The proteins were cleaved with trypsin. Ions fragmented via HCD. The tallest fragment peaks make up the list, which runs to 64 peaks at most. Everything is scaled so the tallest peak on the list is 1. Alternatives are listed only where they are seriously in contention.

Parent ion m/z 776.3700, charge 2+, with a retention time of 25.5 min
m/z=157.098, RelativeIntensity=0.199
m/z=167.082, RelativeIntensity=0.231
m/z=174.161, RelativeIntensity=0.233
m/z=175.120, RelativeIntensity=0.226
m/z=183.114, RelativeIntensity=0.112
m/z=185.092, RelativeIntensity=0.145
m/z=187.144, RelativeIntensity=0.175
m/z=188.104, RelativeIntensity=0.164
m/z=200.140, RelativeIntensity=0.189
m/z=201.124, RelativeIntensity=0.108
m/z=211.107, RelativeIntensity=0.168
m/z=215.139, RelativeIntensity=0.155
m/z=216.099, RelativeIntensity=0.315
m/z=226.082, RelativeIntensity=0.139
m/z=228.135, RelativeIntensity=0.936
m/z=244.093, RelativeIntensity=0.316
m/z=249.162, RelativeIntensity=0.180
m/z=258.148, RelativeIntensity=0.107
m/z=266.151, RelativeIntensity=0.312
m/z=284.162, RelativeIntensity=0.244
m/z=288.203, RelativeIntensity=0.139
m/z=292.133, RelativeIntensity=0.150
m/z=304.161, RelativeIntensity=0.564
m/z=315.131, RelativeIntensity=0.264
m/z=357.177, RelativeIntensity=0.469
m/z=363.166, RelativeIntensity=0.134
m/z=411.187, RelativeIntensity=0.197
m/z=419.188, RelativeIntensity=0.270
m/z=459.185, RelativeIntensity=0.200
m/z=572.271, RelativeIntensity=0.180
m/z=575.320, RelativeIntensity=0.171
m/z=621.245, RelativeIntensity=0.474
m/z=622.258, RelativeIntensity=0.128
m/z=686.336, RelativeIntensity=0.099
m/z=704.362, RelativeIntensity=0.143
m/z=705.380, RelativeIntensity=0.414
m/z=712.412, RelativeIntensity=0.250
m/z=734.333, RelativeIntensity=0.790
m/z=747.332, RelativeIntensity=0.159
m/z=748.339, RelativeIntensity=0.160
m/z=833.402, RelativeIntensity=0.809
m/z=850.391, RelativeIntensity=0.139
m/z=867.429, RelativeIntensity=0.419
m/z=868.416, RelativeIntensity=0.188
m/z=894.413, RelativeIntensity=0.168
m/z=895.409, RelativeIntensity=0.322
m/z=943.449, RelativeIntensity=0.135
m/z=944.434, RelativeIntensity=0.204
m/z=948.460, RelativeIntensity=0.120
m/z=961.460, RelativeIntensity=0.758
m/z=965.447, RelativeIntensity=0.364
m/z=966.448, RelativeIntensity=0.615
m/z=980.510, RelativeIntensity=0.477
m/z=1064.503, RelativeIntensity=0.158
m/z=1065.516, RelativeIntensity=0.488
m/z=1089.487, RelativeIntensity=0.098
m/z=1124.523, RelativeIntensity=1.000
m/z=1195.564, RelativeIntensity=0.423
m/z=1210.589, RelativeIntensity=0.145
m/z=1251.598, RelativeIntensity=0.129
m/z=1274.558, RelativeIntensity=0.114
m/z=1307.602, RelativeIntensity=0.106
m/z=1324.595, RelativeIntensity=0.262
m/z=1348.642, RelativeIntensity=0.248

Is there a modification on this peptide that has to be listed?
Nope.

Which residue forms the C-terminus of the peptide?
Residue: arginine (R).

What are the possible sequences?
  INEAYQVLSDDER | secure, 99%

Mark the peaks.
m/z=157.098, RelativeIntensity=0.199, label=?
m/z=167.082, RelativeIntensity=0.231, label=?
m/z=174.161, RelativeIntensity=0.233, label=?
m/z=175.120, RelativeIntensity=0.226, label=y1
m/z=183.114, RelativeIntensity=0.112, label=int. LS-H2O
m/z=185.092, RelativeIntensity=0.145, label=?
m/z=187.144, RelativeIntensity=0.175, label=?
m/z=188.104, RelativeIntensity=0.164, label=?
m/z=200.140, RelativeIntensity=0.189, label=a2
m/z=201.124, RelativeIntensity=0.108, label=int. LS
m/z=211.107, RelativeIntensity=0.168, label=b2-NH3
m/z=215.139, RelativeIntensity=0.155, label=?
m/z=216.099, RelativeIntensity=0.315, label=?
m/z=226.082, RelativeIntensity=0.139, label=int. NE-H2O
m/z=228.135, RelativeIntensity=0.936, label=b2
m/z=244.093, RelativeIntensity=0.316, label=int. NE
m/z=249.162, RelativeIntensity=0.180, label=?
m/z=258.148, RelativeIntensity=0.107, label=?
m/z=266.151, RelativeIntensity=0.312, label=?
m/z=284.162, RelativeIntensity=0.244, label=?
m/z=288.203, RelativeIntensity=0.139, label=?
m/z=292.133, RelativeIntensity=0.150, label=?
m/z=304.161, RelativeIntensity=0.564, label=y2
m/z=315.131, RelativeIntensity=0.264, label=int. NEA
m/z=357.177, RelativeIntensity=0.469, label=b3
m/z=363.166, RelativeIntensity=0.134, label=int. AYQ
m/z=411.187, RelativeIntensity=0.197, label=b4-NH3
m/z=419.188, RelativeIntensity=0.270, label=y3
m/z=459.185, RelativeIntensity=0.200, label=?
m/z=572.271, RelativeIntensity=0.180, label=?
m/z=575.320, RelativeIntensity=0.171, label=?
m/z=621.245, RelativeIntensity=0.474, label=y5
m/z=622.258, RelativeIntensity=0.128, label=?
m/z=686.336, RelativeIntensity=0.099, label=?
m/z=704.362, RelativeIntensity=0.143, label=?
m/z=705.380, RelativeIntensity=0.414, label=?
m/z=712.412, RelativeIntensity=0.250, label=?
m/z=734.333, RelativeIntensity=0.790, label=y6
m/z=747.332, RelativeIntensity=0.159, label=?
m/z=748.339, RelativeIntensity=0.160, label=?
m/z=833.402, RelativeIntensity=0.809, label=y7
m/z=850.391, RelativeIntensity=0.139, label=?
m/z=867.429, RelativeIntensity=0.419, label=?
m/z=868.416, RelativeIntensity=0.188, label=?
m/z=894.413, RelativeIntensity=0.168, label=?
m/z=895.409, RelativeIntensity=0.322, label=?
m/z=943.449, RelativeIntensity=0.135, label=y8-H2O
m/z=944.434, RelativeIntensity=0.204, label=y8-NH3
m/z=948.460, RelativeIntensity=0.120, label=?
m/z=961.460, RelativeIntensity=0.758, label=y8
m/z=965.447, RelativeIntensity=0.364, label=?
m/z=966.448, RelativeIntensity=0.615, label=?
m/z=980.510, RelativeIntensity=0.477, label=?
m/z=1064.503, RelativeIntensity=0.158, label=?
m/z=1065.516, RelativeIntensity=0.488, label=?
m/z=1089.487, RelativeIntensity=0.098, label=?
m/z=1124.523, RelativeIntensity=1.000, label=y9
m/z=1195.564, RelativeIntensity=0.423, label=y10
m/z=1210.589, RelativeIntensity=0.145, label=?
m/z=1251.598, RelativeIntensity=0.129, label=?
m/z=1274.558, RelativeIntensity=0.114, label=?
m/z=1307.602, RelativeIntensity=0.106, label=?
m/z=1324.595, RelativeIntensity=0.262, label=y11
m/z=1348.642, RelativeIntensity=0.248, label=?
Likely co-fragmented peptide: NTENILYESNNIK (2+, m/z 776.39): b2 216.10 | b4 459.19 | b5 572.27 | y6 704.36 | y8 980.51